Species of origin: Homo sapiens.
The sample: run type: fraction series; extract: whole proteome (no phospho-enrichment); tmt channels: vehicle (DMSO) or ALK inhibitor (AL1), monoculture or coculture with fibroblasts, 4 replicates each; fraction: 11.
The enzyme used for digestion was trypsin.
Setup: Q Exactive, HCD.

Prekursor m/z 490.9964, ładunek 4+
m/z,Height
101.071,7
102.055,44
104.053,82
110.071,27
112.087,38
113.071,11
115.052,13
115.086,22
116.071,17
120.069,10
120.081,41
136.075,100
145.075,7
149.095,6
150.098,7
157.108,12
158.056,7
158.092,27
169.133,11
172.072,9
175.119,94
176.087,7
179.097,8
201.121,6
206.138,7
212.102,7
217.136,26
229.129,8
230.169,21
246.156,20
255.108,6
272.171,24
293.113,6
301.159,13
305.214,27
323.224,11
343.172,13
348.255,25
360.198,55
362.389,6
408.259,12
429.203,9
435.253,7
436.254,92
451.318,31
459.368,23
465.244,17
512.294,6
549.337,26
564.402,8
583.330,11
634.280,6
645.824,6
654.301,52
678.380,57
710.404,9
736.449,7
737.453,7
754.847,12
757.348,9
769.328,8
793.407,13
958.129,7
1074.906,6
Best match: (tmtpro)-MIEDRSRDYMNAR, confident
Modified residues: a TMTpro tag on the N-terminus
Elemental formula: C74[13C]7H134N24[15N]2O26S2
Theoretical neutral mass: 1959.9580 Da
Precursor error: -0.7 ppm
Matched intensity: 60%
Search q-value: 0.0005
From protein: Cleavage stimulation factor subunit 3 (CSTF3, Q12996)
Protein positions: 205-217
Residues whose order the peaks leave open: R5-R7, Y9-M10
Identified fragments: 136.075: imm Y | 175.119: y1 | 436.254: b1 | 104.053: imm M | 678.380: b3 | 360.198: y3 | 654.301: y5 | 102.055: imm E | 112.087: imm R-NH3 | 305.214: whole tag | 158.092: y1-NH3 | 549.337: b2 | 246.156: y2 | 793.407: b4 | 343.172: y3-NH3 | 754.847: y12-NH3^2+ | 157.108: y1-H2O | 408.259: a1 | 769.328: y6 | 229.129: y2-NH3 | 645.824: b8-NH3^2+